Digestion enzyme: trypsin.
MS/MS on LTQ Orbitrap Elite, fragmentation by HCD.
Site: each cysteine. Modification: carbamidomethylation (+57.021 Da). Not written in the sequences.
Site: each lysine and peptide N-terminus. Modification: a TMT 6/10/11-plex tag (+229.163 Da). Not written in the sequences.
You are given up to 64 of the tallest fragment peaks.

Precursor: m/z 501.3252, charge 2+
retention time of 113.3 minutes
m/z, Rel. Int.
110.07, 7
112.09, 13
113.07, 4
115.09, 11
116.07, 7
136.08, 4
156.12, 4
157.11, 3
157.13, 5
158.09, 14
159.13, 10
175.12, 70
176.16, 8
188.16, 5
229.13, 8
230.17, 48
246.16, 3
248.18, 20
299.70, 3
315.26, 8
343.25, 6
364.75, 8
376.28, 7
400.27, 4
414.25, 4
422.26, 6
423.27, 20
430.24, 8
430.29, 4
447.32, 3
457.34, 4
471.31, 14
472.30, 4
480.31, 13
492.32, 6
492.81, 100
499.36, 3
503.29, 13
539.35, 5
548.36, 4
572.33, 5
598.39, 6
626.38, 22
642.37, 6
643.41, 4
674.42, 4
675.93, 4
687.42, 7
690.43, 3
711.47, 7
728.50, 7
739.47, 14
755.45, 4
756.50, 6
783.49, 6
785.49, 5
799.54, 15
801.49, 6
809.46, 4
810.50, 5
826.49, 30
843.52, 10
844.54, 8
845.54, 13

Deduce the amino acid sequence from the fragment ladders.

The neutral mass of the precursor (m/z 501.3252, 2+) is 1000.636 Da.

y series, read from the C-terminus, starting from water plus a proton (19.018):
y1 175.12: +156.10 = R
y2 246.16: +71.04 = A
y(n) 503.29: +257.13 = a gap (could be A + W, or R + T, in either order)
Final y -> MH+: 498.35 = a gap (could be L/I + R, after taking off the terminal +229.16, in either order)

b series (read from the N-terminus; start 1.007, a proton):
b1 343.25: +342.24 = L/I with the terminal +229.16
b2 499.36: +156.11 = R
b4 643.41: +144.05 = a gap (could be G + S, in either order)
b5 756.50: +113.09 = L/I
Mass difference, last b ion to MH+ minus H2O: 227.13 = a gap (could be A + R, or L/I + N, or Q + V, in either order)

Reading, N- to C-terminus: LR[gap 144.05]LAR (unresolved stretches are given as masses). Leu and Ile weigh the same, so both are written L.

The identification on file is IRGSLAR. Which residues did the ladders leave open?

GS weighs 144.053, for the gap of 144.05.
Calculated mass 1000.634 Da; observed 1000.636 Da.

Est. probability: 95%
Marked peaks: 492.81 [precursor-NH3^2] | 175.12 [y1] | 230.17 [whole tag] | 626.38 [b4-NH3] | 158.09 [y1-NH3] | 739.47 [b5-NH3] | 503.29 [y5] | 112.09 [imm. R-NH3] | 229.13 [y2-NH3] | 315.26 [a1] | 728.50 [a5] | 642.37 [y6-NH3] | 492.32 [precursor-H2O^2] | 343.25 [b1] | 756.50 [b5] | 539.35 [b3-NH3] | 643.41 [b4] | 246.16 [y2] | 157.11 [y1-H2O] | 499.36 [b2]